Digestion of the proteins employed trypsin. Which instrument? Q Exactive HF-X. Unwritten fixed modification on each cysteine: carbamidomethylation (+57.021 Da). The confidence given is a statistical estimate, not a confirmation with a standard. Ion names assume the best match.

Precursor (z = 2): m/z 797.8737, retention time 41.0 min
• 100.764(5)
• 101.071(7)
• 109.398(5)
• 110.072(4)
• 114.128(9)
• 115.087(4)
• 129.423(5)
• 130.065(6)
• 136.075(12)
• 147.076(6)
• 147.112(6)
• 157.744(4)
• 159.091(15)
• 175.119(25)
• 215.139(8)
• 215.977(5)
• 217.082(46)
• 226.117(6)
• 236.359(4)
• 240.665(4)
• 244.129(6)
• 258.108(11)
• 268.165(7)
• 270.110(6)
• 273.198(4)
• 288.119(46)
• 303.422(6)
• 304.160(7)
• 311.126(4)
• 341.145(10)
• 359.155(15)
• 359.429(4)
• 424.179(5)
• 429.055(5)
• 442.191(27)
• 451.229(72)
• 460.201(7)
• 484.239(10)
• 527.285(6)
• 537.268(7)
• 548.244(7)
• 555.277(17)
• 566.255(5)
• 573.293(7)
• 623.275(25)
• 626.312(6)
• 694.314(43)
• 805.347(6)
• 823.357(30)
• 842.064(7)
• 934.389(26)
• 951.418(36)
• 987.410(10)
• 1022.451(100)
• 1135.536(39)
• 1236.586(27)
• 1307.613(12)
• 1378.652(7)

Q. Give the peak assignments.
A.
m/z 175.119: y1
m/z 304.160: y2
m/z 451.229: y3
m/z 566.255: y4
m/z 623.275: y5
m/z 694.314: y6
m/z 823.357: y7
m/z 951.418: y8
m/z 1022.451: y9
m/z 1135.536: y10
m/z 1236.586: y11
m/z 1307.613: y12
m/z 1378.652: y13
m/z 217.082: b2
m/z 288.119: b3
m/z 359.155: b4
m/z 460.201: b5
m/z 573.293: b6
m/z 548.244: y4-H2O
m/z 805.347: y7-H2O
m/z 934.389: y8-NH3
m/z 270.110: b3-H2O
m/z 341.145: b4-H2O
m/z 442.191: b5-H2O
m/z 555.277: b6-H2O
m/z 626.312: b7-H2O
m/z 215.139: internal TL
m/z 226.117: internal AAT-H2O
m/z 244.129: internal AAT
m/z 258.108: internal QE
m/z 101.071: Q immonium

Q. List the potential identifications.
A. TDAATLAQEAGN[Deamidated]FER
Match probability: 99%

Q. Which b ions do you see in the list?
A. b2, b3, b4, b5 and b6.

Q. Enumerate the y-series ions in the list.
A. y1, y2, y3, y4, y5, y6, y7, y8, y9, y10, y11, y12 and y13.

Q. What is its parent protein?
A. ESAT-6-like protein EsxB (esxB, P9WNK5, Mycobacterium tuberculosis), residues 6 to 20.

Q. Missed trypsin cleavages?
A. No, none.